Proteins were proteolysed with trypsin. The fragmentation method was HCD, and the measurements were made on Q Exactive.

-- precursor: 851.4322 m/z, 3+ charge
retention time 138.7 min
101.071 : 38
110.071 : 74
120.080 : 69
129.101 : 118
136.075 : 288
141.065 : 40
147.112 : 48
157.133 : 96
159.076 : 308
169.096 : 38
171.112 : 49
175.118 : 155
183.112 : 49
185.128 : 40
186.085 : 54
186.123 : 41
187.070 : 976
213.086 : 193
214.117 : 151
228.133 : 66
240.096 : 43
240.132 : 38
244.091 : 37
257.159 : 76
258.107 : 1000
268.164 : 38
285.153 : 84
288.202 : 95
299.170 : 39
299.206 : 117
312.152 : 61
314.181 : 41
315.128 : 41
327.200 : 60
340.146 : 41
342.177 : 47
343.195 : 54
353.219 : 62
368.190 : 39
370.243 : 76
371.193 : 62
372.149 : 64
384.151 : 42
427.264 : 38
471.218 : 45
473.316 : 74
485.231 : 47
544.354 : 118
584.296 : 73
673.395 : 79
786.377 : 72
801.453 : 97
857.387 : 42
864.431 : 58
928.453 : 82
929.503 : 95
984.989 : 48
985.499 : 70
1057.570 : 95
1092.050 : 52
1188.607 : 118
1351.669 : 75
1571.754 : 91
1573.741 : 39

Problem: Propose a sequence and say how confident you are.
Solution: DAAIGGVLGAGVGYYMQQQEAK(cam)LR
Probability: 90%
Could also be: nothing close

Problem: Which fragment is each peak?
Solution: [(175.118, "y1 +R"), (288.202, "y2 +L"), (473.316, "y3 +K(cam)"), (544.354, "y4 +A"), (673.395, "y5 +E"), (801.453, "y6 +Q"), (929.503, "y7 +Q"), (1057.570, "y8 +Q"), (1188.607, "y9 +M"), (1351.669, "y10 +Y"), (1571.754, "y12 +GY"), (786.377, "y12^2"), (864.431, "y14^2 +GV"), (928.453, "y16^2 +GA"), (984.989, "y17^2 +L"), (187.070, "b2 +DA"), (258.107, "b3 +A"), (371.193, "b4 +I"), (485.231, "b6 +GG"), (584.296, "b7 +V"), (240.096, "b3-18"), (159.076, "a2"), (343.195, "a4"), (157.133, "int(AI-28)"), (171.112, "int(IG)"), (185.128, "int(AI)"), (186.085, "int(GAG)"), (214.117, "int(GGV)"), (228.133, "int(IGG)"), (257.159, "int(AK(cam))"), (285.153, "int(GAGV)"), (299.170, "int(AIGG)"), (299.206, "int(K(cam)L)"), (327.200, "int(IGGV)"), (370.243, "int(AK(cam)L)"), (384.151, "int(GYY)"), (101.071, "immonium Q"), (136.075, "immonium Y")]